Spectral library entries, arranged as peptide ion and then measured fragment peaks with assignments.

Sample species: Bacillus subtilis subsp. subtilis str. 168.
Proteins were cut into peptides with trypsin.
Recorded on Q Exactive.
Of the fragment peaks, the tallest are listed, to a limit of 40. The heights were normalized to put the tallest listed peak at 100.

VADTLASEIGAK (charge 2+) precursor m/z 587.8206
129.103	16	y1-18
143.119	94	a2
147.114	22	y1
171.114	90	b2
185.165	30	?
199.183	18	?
211.780	58	?
217.084	20	internal-DT
224.042	15	?
244.024	12	?
275.173	30	y3
286.139	18	b3
288.121	13	internal-ADT
312.157	10	?
372.693	9	?
388.255	44	y4
401.203	11	internal-ADTL
402.029	13	?
604.331	21	y6
674.596	10	?
675.371	70	y7
727.093	100	?
788.448	26	y8
889.501	19	y9
945.706	12	?
947.551	11	?
963.448	10	?
1004.528	45	y10
1075.566	23	y11
Estimated confidence: near certain, 99%

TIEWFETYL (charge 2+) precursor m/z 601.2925
102.056	8	immonium E
119.050	5	?
120.082	19	immonium F
129.103	3	?
130.051	4	?
132.103	21	y1
136.077	100	immonium Y
143.119	2	?
147.060	5	?
147.114	2	?
157.135	8	?
159.092	8	immonium W
170.047	5	?
185.130	7	?
187.073	8	?
187.145	39	a2
213.088	3	?
215.140	11	b2
219.150	3	?
237.125	11	internal-TY-28
243.135	3	internal-IE
265.120	5	internal-TY
277.121	8	internal-FE
288.135	6	internal-EW-28
295.168	15	y2
298.118	3	?
306.162	4	internal-WF-28
314.099	2	?
314.173	4	?
316.131	9	internal-EW
334.157	4	internal-WF
344.184	10	b3
360.156	6	internal-FET-18
378.169	3	internal-FET
385.210	3	?
417.188	2	?
445.188	3	internal-EWF-18
463.199	4	internal-EWF
530.266	4	b4
546.236	4	?
Estimated confidence: near certain, 99%

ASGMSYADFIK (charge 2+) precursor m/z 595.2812
104.053	34	immonium M
113.071	37	?
120.081	21	immonium F
129.103	25	y1-18
130.087	19	y1-17
131.082	47	a2
136.076	18	immonium Y
141.066	20	b2-18
147.113	35	y1
153.066	11	?
159.077	37	b2
161.075	17	internal-GM-28
171.150	45	?
189.070	9	internal-GM
198.088	73	b3-18
199.145	29	?
201.124	9	?
216.098	38	b3
223.109	11	internal-SY-28
235.108	10	internal-YA
251.103	9	internal-SY
260.197	14	y2
271.140	35	?
276.102	8	internal-SGM
334.140	8	internal-ADF
350.134	7	internal-YAD
407.266	19	y3
437.169	13	internal-SYAD
488.211	17	?
522.293	16	y4
584.237	10	?
593.332	32	y5
721.338	10	?
756.393	38	y6
843.427	100	y7
891.441	14	?
926.501	10	?
974.469	12	y8
990.506	17	?
1031.488	41	y9
Estimated confidence: near certain, 99%

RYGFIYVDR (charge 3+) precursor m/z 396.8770
112.088	5	immonium R-17
116.072	4	?
119.050	7	?
120.082	38	immonium F
129.103	11	?
130.087	3	?
136.077	100	immonium Y
147.114	8	?
157.110	2	y1-18
158.057	3	?
158.093	5	y1-17
173.130	3	?
175.120	52	y1
201.125	3	?
210.660	6	?
233.166	4	?
234.147	7	?
235.147	19	internal-YV-28
263.140	3	internal-YV
273.121	14	y2-17
275.150	2	?
276.644	4	y4^2+
290.147	24	y2
347.230	3	?
348.234	5	?
377.195	24	b3
385.258	4	?
389.217	50	y3
447.303	3	?
468.297	2	?
479.241	6	?
496.270	59	a4
524.266	83	b4
532.295	3	?
535.255	2	y4-17
552.281	76	y4
609.354	33	a5
637.351	21	b5
665.367	3	y5
679.348	4	?
Estimated confidence: near certain, 99%

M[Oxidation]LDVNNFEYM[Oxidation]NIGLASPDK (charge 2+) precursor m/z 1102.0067
147.113	12	y1
169.134	19	?
197.128	20	b2-64
213.087	17	internal-PD
229.094	19	internal-NN
233.131	45	a2
261.126	100	b2
344.829	11	?
359.192	69	y3
376.153	63	b3
446.225	78	y4
517.260	26	y5
525.944	11	?
630.345	12	y6
687.364	58	y7
802.446	16	?
972.568	12	?
976.472	13	?
1259.267	13	?
1271.693	15	?
1353.623	27	y12
Estimated confidence: near certain, 99%